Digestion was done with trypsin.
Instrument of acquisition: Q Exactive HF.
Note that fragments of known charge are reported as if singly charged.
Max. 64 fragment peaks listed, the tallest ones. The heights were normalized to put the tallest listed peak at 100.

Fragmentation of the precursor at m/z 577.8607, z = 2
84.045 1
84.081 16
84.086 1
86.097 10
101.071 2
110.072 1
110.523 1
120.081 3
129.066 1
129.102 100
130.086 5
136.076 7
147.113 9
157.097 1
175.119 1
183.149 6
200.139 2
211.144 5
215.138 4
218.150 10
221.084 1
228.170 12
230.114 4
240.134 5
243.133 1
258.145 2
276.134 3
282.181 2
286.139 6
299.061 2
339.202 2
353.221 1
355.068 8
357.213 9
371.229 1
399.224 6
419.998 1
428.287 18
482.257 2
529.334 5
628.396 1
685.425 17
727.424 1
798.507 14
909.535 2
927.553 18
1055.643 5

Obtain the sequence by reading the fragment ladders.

The precursor's neutral mass is 1153.707 Da, given m/z 577.8607 and charge 2+.

y series, read from the C-terminus, starting from water plus a proton (19.018):
y1 147.113: +128.095 = K
y2 218.150: +71.037 = A
y4 428.287: +210.137 = tentatively L/I + P, order unknown
y5 529.334: +101.047 = T
y6 628.396: +99.062 = V
y7 685.425: +57.029 = G
y8 798.507: +113.082 = L/I
y9 927.553: +129.046 = E
y10 1055.643: +128.090 = K
MH+ exceeds the last y ion by 99.07, corresponding to V

Beginning at a proton (1.007), read the b ions from the N-terminus:
b2 228.170: +227.163 = tentatively K + V, order unknown
b3 357.213: +129.043 = E

Result: VKELGVT(210.137 Da)AK, incomplete where a mass is shown. I and L are not distinguished.

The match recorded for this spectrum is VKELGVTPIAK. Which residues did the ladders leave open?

The gap of 210.137 is PI, calculated 210.137.
Its calculated mass is 1153.707 Da, and the precursor gives 1153.707.

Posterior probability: 0.99
Fragment ions:
  129.102 y1-H2O
  428.287 y4
  927.553 y9
  685.425 y7
  84.081 immonium K-NH3
  798.507 y8
  228.170 b2
  218.150 y2
  86.097 immonium L/I
  147.113 y1
  357.213 b3
  399.224 ELGV internal
  529.334 y5
  240.134 KE-H2O internal
  1055.643 y10
  130.086 y1-NH3
  211.144 b2-NH3
  215.138 EL-CO internal
  339.202 b3-H2O
  909.535 y9-H2O
  258.145 KE internal
  200.139 y2-H2O
  282.181 PIA internal
  84.045 immonium E-H2O
  157.097 GV internal
  628.396 y6
  243.133 EL internal
  353.221 KEL-H2O internal
  371.229 KEL internal